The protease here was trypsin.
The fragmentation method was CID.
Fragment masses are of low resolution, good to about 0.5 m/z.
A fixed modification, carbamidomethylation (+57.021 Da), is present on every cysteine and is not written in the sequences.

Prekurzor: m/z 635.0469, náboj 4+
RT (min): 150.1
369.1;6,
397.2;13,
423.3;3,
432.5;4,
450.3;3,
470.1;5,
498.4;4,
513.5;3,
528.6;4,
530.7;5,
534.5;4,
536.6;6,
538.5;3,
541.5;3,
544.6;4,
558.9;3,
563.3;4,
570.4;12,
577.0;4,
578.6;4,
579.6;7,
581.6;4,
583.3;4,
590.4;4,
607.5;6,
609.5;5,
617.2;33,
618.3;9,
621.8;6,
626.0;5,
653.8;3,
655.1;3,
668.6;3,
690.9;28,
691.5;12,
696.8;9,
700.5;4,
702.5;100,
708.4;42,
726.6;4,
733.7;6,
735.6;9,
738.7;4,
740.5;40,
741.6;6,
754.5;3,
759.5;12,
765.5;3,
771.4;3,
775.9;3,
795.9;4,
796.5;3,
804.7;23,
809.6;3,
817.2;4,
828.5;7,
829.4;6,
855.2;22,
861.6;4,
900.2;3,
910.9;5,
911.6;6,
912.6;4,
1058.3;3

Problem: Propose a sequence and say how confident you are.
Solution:
1) EDAVWDLTQVFADFAEGDFHPK, probability 99%

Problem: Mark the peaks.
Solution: b4-H2O 397.2, b5-H2O 583.3, y11^2+ 617.2, y12^2+ 690.9, y6 700.5, y18-H2O^3+ 702.5, y18^3+ 708.4, y19-H2O^3+ 735.6, y13^2+ 740.5, y14^2+ 804.7, y15^2+ or b15^2+ 855.2